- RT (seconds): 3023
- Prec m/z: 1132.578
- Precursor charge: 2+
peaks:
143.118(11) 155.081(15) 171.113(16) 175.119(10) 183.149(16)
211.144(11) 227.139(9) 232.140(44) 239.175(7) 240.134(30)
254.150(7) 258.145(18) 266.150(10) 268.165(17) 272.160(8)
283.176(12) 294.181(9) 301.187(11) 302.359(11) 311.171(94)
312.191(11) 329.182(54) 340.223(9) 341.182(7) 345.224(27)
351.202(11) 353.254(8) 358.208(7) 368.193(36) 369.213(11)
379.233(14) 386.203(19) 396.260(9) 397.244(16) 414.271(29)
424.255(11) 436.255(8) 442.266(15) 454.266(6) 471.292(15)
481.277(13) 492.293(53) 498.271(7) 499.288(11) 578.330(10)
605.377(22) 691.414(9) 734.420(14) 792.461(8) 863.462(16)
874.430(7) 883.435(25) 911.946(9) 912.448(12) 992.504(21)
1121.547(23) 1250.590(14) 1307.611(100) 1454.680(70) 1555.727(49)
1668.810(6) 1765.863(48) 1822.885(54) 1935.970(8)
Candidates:
1) GLSALGPLTFGEEEEEIFLGR (secure, 99%)
Mods: none; Molecular formula: C102H158N24O34; Calculated mass: 2263.1372 Da; Share of listed intensity explained: 84%; Bond coverage: 19 of 20; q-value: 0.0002; Species: Legionella pneumophila; Precursor neutral mass: 2263.141 Da; Specificity: one end was not made by the enzyme; Stretches of unproven order: G1-L2
Fragment matches: 1307.611 is y11 | 311.171 is b4-18 | 1454.680 is y12 | 1822.885 is y16 | 329.182 is b4 | 492.293 is y4 | 1555.727 is y13 | 1765.863 is y15 | 232.140 is y2 | 240.134 is b3-18 | 414.271 is a5 | 345.224 is y3 | 883.435 is y15^2 | 1121.547 is y9 | 605.377 is y5 | 992.504 is y8 | 258.145 is b3 | 268.165 is int LGP | 863.462 is y7 | 183.149 is int PL-28 | 171.113 is b2 | 471.292 is a6 | 155.081 is int GP | 442.266 is b5 | 1250.590 is y10 | 734.420 is y6 | 481.277 is b6-18 | 912.448 is y16^2 M+1 | 312.191 is int PLT | 211.144 is int PL | 424.255 is b5-18 | 499.288 is b6 | 369.213 is int GPLT | 301.187 is a4 | 143.118 is a2 | 175.119 is y1 | 578.330 is b7-18 | 911.946 is y16^2 | 691.414 is b8-18 | 294.181 is int PLT-18 | 272.160 is int LSA | 792.461 is b9-18 | 1935.970 is y17 | 874.430 is y15-18^2 | 254.150 is int LSA-18 | 1668.810 is y14

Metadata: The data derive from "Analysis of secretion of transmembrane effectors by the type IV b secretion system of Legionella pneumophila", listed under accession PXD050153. Origin (species): Legionella pneumophila. For digestion, trypsin was used. The instrument was Q Exactive, and the fragmentation method was HCD.